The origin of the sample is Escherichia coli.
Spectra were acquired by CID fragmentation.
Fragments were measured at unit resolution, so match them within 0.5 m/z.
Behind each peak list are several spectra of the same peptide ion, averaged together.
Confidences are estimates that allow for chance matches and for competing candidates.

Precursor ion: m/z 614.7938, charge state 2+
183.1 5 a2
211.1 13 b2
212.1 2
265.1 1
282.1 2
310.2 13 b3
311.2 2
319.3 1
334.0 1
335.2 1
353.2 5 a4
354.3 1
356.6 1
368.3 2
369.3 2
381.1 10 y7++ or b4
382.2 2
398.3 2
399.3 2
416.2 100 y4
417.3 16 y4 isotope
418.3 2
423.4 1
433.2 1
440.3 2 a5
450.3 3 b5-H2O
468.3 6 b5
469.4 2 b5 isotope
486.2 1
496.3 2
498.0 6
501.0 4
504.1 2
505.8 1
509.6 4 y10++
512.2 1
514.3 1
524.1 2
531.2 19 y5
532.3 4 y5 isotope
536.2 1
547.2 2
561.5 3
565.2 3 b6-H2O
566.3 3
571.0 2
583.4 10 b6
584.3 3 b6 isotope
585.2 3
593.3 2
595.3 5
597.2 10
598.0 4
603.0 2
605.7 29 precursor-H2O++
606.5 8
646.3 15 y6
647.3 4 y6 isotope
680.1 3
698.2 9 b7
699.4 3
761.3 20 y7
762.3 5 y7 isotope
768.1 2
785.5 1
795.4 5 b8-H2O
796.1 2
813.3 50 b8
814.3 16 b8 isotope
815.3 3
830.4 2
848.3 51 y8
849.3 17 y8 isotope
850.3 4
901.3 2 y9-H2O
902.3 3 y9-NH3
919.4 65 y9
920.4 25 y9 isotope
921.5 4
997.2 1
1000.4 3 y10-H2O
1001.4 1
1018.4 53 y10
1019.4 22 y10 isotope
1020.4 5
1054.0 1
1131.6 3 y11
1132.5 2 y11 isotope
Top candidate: PLVASDDDPSGR
Probability correct: 99%
Modifications: none | Theoretical neutral mass: 1227.5731 Da | Matched intensity: 83% | Bonds covered: 8 of 11 | Source protein: Anaerobic glycerol-3-phosphate dehydrogenase subunit A (glpA, P0A9C0) | Position in protein: 316-327 | Residues whose order the peaks leave open: P9-R12